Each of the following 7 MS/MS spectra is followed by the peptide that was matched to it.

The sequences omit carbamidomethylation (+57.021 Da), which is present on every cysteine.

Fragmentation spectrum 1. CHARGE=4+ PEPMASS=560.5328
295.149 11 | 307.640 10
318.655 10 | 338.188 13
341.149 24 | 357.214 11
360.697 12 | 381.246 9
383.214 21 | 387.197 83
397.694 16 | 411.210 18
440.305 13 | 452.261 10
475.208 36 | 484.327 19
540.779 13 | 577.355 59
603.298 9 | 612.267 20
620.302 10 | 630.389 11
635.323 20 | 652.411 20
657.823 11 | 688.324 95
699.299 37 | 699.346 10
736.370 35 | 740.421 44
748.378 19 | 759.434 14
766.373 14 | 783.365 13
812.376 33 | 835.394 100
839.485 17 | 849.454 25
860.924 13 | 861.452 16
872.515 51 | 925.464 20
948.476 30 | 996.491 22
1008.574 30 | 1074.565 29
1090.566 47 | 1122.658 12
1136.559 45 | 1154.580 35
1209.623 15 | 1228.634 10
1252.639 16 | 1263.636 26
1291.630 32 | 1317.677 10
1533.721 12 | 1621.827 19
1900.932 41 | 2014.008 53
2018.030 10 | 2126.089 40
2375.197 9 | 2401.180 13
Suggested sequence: RNGM(+15.99)HSLIATGHLFSVDPDR 99%
Cleavages seen: 10 of 19; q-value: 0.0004; Organism: Mus musculus
Fragment matches:
387.197,y3
688.324,y6
835.394,y7
948.476,y8
657.823,y12 2+
475.208,b4
612.267,b5
699.299,b6
812.376,b7
925.464,b8
1154.580,b11
1291.630,b12
411.210,b4-CH4SO
341.149,b6-H2O 2+
748.378,b7-CH4SO
1090.566,b11-CH4SO
1136.559,b11-H2O
860.924,b16-NH3 2+
1263.636,a12

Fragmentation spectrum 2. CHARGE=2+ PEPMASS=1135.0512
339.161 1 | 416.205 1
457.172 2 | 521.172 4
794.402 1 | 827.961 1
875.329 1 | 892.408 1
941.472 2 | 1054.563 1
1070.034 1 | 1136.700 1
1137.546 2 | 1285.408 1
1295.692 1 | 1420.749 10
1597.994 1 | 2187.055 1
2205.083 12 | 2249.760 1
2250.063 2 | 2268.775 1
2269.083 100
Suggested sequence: M(+15.99)PEM(+15.99)PADAVGALLFLEDYVR 90%
Cleavages seen: 6 of 19; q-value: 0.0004; Organism: Mus musculus
Fragment matches:
794.402,y6
941.472,y7
1054.563,y8
1295.692,y11
521.172,b4
875.329,b8
457.172,b4-CH4SO
2269.083,prec

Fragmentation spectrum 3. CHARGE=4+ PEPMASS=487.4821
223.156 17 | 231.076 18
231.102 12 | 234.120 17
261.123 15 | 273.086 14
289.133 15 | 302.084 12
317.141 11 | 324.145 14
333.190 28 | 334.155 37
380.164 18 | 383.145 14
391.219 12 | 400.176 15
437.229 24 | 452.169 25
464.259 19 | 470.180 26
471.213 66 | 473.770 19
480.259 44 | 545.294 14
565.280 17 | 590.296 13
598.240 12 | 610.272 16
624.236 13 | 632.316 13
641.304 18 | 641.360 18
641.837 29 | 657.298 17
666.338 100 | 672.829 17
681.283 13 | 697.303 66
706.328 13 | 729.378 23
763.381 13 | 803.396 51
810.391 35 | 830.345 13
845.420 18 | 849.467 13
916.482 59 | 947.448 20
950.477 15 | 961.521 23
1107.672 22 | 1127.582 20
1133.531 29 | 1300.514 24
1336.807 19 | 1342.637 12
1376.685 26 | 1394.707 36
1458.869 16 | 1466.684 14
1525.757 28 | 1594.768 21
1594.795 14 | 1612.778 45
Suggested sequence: NGYSMNHQVIHWFWK 99%
Cleavages seen: 8 of 14; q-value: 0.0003; Organism: Mus musculus
Fragment matches:
333.190,y2
480.259,y3
666.338,y4
803.396,y5
916.482,y6
1394.707,y10
1525.757,y11
763.381,y11 2+
1612.778,y12
632.316,y9-NH3 2+
1594.768,y12-H2O
380.164,NHQ internal
383.145,MNH internal
437.229,IHW internal
470.180,SMNH internal
471.213,HWF internal

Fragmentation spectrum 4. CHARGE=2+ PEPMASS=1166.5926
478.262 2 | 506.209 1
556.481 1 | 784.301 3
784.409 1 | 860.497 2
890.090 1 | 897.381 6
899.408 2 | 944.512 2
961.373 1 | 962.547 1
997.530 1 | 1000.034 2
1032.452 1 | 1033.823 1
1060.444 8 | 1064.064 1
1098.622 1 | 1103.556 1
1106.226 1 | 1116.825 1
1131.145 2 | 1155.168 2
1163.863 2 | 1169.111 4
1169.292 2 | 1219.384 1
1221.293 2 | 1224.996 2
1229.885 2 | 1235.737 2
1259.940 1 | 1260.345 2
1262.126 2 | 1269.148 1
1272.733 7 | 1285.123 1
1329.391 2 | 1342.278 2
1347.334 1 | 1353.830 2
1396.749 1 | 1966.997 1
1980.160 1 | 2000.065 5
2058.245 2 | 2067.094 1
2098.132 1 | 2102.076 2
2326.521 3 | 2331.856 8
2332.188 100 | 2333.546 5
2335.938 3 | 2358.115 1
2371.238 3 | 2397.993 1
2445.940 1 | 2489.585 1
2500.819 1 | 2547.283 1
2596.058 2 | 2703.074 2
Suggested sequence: VCM(+15.99)VYDLYPTLTPLAVAYAR 90%
Cleavages seen: 5 of 19; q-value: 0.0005; Organism: Mus musculus
Fragment matches:
860.497,y8
1272.733,y12
506.209,b4
784.301,b6
897.381,b7
1060.444,b8
944.512,y9-NH3
1032.452,a8

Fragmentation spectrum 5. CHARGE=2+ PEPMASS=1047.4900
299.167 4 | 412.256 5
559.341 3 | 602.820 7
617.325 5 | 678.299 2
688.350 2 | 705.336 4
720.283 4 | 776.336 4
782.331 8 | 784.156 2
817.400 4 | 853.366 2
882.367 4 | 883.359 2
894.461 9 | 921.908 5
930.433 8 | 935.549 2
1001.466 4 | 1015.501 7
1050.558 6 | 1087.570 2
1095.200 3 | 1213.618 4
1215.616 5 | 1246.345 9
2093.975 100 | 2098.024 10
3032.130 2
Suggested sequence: GQLIAGM(+15.99)DQALVGM(+15.99)CVNER 90%
Cleavages seen: 5 of 18; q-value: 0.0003; Organism: Mus musculus
Fragment matches:
299.167,b3
412.256,b4
930.433,b9
1001.466,b10
1213.618,b12
1050.558,b11-CH4SO
2093.975,prec

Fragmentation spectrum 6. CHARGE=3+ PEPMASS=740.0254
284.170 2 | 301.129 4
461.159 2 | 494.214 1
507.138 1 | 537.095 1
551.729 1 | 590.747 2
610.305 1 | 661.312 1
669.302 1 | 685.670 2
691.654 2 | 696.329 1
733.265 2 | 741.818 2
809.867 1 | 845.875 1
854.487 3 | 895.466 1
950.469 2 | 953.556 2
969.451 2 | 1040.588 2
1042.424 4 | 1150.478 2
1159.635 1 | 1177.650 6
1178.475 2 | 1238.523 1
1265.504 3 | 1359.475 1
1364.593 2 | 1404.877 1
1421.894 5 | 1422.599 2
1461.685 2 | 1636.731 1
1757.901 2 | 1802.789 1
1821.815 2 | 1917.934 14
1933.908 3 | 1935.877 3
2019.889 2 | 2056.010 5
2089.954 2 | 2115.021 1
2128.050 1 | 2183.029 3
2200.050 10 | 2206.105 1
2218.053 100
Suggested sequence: YHCSHEAGVHSVGLTWIHK 90%
Cleavages seen: 9 of 18; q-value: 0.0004
Fragment matches:
284.170,y2
854.487,y7
953.556,y8
1040.588,y9
1177.650,y10
1757.901,y16
1917.934,y17
685.670,y18 3+
301.129,b2
461.159,b3
1178.475,b10
1265.504,b11
1364.593,b12
1821.815,b16
1159.635,y10-H2O
950.469,y17-H2O 2+
1150.478,a10
2218.053,prec

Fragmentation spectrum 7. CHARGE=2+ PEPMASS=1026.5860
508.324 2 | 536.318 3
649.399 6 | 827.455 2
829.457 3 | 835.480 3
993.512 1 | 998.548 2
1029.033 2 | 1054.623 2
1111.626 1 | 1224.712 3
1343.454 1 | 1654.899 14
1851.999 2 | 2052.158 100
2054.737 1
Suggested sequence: TLAIHLWYLLPPTASISR 90%
Cleavages seen: 7 of 17; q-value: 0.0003; Organism: Mus musculus
Fragment matches:
1054.623,y10
827.455,y14 2+
536.318,b5
649.399,b6
835.480,b7
998.548,b8
1111.626,b9
1224.712,b10
508.324,a5
2052.158,prec

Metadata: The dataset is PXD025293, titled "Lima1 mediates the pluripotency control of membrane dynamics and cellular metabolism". The material is from Mus musculus. Digested with trypsin. MS used: timsTOF Pro. Processing: isotope clusters collapsed and converted to charge 1; other peaks left as measured.